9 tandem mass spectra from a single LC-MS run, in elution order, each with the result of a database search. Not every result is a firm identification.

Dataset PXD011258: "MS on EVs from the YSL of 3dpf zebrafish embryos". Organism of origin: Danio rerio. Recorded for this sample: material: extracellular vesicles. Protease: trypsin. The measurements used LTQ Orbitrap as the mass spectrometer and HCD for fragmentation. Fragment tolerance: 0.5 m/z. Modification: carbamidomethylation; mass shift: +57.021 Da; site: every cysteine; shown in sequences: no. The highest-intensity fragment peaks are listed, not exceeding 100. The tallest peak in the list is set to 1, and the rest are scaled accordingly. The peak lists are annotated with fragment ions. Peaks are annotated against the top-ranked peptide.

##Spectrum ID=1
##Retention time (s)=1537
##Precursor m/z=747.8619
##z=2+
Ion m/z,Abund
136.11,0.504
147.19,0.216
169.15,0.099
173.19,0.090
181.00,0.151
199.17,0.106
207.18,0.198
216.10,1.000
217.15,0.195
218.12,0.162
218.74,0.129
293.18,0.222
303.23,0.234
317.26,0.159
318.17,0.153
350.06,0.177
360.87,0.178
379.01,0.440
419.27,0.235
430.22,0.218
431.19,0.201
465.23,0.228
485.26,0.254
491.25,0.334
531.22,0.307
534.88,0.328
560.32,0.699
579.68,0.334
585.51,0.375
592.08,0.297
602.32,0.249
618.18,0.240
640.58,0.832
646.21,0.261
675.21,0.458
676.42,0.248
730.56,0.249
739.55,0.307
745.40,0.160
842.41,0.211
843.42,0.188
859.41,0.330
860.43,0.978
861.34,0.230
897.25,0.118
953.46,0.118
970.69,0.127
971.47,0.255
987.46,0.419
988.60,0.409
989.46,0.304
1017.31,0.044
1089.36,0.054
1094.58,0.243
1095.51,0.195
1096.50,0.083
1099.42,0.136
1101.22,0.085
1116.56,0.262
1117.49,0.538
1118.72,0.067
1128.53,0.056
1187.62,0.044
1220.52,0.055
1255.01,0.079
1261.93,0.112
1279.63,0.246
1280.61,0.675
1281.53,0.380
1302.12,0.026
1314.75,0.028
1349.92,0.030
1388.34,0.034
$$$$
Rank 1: unidentified

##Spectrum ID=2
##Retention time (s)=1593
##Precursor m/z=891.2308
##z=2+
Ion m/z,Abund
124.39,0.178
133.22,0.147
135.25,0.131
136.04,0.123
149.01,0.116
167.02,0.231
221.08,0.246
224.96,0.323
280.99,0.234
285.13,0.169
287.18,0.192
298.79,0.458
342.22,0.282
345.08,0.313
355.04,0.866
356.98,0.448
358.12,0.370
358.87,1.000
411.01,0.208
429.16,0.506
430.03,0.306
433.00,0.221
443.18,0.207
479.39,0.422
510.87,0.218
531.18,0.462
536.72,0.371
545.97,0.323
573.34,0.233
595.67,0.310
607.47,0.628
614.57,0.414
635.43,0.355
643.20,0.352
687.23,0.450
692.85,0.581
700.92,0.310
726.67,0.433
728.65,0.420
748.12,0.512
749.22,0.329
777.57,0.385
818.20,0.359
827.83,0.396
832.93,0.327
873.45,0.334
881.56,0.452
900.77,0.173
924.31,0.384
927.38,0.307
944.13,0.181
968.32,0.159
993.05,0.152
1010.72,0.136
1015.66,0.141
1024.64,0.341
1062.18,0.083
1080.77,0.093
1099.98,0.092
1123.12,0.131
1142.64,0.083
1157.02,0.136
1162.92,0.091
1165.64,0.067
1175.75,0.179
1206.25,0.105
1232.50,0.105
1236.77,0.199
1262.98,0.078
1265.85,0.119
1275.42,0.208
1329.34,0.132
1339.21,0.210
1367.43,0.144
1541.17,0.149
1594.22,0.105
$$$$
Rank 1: unknown

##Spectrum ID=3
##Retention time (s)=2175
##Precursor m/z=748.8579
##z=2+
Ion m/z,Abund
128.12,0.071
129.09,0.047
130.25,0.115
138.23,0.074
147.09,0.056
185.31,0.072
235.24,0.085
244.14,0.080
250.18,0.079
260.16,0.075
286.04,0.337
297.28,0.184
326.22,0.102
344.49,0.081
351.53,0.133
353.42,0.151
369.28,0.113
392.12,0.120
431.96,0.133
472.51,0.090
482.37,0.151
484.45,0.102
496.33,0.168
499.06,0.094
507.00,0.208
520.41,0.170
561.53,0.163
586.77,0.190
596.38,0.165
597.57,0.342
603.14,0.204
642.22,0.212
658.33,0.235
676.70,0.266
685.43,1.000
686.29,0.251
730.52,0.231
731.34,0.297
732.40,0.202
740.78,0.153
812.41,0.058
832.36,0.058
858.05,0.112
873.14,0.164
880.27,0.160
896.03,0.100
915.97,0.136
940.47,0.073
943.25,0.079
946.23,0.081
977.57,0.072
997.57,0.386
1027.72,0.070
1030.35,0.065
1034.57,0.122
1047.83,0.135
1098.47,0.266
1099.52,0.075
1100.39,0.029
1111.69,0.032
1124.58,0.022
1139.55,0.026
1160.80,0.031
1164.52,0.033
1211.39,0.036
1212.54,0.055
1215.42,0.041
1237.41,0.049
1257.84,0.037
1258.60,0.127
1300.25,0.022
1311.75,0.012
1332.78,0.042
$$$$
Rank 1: no reliable match

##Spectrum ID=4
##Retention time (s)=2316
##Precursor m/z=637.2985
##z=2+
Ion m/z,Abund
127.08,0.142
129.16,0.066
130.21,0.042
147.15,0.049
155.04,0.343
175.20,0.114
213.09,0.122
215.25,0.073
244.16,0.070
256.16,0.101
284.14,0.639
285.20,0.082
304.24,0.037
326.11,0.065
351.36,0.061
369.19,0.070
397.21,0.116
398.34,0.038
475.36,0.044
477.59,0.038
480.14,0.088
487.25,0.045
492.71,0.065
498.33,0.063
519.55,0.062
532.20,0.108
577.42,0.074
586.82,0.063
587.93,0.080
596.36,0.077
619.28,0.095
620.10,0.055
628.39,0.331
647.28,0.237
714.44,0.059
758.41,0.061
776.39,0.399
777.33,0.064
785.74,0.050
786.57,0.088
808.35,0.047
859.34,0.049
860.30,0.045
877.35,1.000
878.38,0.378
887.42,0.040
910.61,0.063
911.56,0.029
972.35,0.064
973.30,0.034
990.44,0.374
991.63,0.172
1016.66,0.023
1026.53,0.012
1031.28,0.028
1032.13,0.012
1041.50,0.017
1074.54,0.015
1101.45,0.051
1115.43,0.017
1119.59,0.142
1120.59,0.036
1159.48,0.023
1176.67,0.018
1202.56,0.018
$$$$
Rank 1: no reliable match

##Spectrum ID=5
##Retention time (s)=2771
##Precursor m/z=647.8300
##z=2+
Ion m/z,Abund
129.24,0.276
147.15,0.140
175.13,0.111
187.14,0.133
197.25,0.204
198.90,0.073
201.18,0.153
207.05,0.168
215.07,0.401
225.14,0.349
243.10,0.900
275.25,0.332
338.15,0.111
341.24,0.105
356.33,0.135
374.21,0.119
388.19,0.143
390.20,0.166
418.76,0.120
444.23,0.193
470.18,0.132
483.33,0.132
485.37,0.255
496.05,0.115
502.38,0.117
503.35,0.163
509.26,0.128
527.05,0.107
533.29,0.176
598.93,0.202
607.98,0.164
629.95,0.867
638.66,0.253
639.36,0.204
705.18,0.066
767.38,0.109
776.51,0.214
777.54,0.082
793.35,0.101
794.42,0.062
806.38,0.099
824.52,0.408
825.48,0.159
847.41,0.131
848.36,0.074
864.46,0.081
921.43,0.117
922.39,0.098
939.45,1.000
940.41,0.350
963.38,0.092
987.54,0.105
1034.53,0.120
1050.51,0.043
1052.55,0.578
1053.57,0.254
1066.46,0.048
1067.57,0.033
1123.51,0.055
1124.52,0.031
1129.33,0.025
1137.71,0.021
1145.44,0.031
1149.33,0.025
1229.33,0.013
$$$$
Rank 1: none found

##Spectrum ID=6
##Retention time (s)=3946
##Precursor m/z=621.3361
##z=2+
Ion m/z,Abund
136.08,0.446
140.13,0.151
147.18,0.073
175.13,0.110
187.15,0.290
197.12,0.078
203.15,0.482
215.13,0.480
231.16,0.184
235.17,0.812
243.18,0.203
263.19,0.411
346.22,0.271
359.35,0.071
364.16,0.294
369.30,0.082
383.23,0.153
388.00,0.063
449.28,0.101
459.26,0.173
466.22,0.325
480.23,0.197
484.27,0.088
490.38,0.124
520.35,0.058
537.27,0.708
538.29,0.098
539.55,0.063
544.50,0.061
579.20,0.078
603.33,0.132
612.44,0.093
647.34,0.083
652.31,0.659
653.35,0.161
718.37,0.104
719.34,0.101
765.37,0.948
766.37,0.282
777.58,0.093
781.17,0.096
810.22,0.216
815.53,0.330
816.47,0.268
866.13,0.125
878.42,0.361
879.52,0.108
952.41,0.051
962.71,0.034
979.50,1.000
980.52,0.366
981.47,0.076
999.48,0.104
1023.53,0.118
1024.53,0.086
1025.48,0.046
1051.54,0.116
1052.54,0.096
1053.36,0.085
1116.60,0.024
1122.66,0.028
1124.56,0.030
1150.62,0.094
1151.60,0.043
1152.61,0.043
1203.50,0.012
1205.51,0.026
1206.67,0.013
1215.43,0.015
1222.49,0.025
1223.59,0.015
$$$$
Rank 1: unassigned

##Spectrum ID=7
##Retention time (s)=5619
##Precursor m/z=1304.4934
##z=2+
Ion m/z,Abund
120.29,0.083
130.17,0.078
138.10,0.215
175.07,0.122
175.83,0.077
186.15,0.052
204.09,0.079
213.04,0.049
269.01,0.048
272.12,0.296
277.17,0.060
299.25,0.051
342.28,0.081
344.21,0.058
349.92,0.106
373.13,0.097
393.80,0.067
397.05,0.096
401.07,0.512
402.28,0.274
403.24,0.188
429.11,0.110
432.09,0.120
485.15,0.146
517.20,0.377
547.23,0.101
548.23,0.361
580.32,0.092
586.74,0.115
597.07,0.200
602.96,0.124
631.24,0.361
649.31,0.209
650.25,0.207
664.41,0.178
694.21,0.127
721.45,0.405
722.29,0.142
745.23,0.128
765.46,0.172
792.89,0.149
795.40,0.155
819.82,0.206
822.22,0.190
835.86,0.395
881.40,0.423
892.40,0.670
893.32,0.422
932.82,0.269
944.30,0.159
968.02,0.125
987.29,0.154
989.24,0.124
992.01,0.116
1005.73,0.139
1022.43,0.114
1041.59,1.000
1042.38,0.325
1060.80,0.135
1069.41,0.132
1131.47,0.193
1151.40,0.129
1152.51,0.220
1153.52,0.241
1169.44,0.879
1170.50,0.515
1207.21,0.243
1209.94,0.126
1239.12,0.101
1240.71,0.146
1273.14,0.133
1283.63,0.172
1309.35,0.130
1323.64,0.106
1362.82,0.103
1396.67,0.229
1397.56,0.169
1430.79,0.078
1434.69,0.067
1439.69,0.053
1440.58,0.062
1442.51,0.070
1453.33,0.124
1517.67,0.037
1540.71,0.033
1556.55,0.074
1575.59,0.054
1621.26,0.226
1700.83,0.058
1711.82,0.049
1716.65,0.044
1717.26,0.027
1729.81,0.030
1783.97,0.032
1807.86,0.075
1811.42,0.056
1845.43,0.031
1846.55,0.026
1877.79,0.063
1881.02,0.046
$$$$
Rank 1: no reliable match

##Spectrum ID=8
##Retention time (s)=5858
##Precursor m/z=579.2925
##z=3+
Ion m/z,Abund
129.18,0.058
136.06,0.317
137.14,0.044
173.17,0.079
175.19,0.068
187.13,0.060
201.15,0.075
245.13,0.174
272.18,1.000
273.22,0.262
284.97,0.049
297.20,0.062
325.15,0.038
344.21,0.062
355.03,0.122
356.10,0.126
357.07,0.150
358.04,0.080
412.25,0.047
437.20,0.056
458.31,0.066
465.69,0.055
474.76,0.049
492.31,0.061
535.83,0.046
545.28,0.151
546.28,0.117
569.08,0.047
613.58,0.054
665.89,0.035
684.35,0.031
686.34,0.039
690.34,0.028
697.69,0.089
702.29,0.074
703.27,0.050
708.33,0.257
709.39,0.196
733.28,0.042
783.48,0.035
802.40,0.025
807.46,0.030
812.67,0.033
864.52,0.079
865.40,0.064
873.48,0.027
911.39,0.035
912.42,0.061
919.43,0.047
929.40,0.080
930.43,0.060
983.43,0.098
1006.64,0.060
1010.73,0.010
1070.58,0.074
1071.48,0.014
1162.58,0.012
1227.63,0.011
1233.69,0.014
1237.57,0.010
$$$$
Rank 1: not identified

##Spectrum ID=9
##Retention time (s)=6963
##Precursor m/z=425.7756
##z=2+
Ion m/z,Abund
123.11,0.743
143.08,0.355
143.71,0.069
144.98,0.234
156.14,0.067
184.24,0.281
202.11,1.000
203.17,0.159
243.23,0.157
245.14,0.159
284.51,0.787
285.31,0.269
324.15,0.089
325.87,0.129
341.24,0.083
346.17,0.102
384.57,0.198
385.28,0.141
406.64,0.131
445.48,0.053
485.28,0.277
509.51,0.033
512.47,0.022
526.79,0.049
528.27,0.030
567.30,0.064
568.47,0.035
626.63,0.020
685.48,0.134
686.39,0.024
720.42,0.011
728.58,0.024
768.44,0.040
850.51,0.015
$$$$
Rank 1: no reliable match